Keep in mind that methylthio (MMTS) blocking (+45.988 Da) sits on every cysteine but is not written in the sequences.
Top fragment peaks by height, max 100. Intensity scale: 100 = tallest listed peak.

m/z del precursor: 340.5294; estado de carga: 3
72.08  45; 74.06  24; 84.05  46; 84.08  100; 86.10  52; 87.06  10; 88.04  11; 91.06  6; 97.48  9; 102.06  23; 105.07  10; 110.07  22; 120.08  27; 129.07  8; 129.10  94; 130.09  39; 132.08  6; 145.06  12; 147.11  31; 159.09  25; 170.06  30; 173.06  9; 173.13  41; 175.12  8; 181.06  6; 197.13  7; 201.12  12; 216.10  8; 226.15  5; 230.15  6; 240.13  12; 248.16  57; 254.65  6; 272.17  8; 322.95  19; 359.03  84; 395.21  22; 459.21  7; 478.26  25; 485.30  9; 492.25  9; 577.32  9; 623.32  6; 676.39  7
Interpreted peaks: 84.08 imm K-17, 129.10 y1-18, 248.16 y2, 84.05 imm E-18, 72.08 imm V, 130.09 y1-17, 147.11 y1, 74.06 y1^2, 102.06 imm E, 577.32 y5, 216.10 b2, 676.39 y6, 230.15 y2-18
Top candidate: SQKVETVTK (98%)
Modifications: none
Theoretical neutral mass: 1018.5659 Da
Error: +0.5 ppm
Matched intensity: 48%
Bonds covered: 5 of 8
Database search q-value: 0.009
Neutral mass: 1018.566 Da

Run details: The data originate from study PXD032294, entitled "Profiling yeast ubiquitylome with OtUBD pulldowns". Species: Saccharomyces cerevisiae. Conditions of this sample: material: whole cell lysate, affinity pulldown eluate; medium: YPD; time: mid-exponential phase. Digested with trypsin. MS/MS acquired on Q Exactive.